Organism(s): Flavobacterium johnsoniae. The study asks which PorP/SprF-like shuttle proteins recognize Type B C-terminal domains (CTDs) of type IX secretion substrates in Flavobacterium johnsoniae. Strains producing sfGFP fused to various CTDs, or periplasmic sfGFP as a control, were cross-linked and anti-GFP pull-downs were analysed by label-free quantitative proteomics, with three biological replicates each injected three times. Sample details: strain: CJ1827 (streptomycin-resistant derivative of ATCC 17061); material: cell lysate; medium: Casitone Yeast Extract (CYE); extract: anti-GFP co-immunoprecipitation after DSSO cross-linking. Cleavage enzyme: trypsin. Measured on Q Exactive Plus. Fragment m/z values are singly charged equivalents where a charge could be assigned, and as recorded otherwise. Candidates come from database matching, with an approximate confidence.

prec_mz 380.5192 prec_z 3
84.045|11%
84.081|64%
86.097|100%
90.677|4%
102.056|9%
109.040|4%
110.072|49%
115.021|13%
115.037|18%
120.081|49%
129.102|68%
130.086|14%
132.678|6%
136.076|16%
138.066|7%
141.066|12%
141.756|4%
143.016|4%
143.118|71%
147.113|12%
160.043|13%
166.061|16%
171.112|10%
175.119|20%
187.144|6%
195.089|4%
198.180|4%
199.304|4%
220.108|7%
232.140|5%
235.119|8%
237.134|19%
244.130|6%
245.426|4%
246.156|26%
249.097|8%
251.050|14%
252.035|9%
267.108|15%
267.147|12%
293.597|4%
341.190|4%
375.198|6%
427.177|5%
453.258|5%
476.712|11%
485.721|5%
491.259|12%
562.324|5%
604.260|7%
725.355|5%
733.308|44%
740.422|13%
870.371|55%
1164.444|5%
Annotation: y(1) 175.119 | y(2) 246.156 | y(3) 375.198 | y(5) 604.260 | y(6) 733.308 | y(7) 870.371 | b(2) 171.112 | y(7)-NH3++ 427.177 | y(8)-NH3++ 476.712 | a(2) 143.118 | internal VH 237.134 | internal HE-H2O 249.097 | internal HE 267.108 | immonium E-H2O 84.045 | immonium L/I 86.097 | immonium E 102.056 | immonium H 110.072
Peptide: GLVHENDEAR (prob. 99%)
Precursor error: -0.8 ppm | Bond coverage: 7 of 9 | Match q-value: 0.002 | Protein: alpha-L-fucosidase (BKM63_11245, A0A1J7BUL4) | Position in protein: 324-333 | Taxon: Flavobacterium johnsoniae | Measured neutral mass: 1138.536 Da | Residues the ladder does not order: G1-L2, N6-D7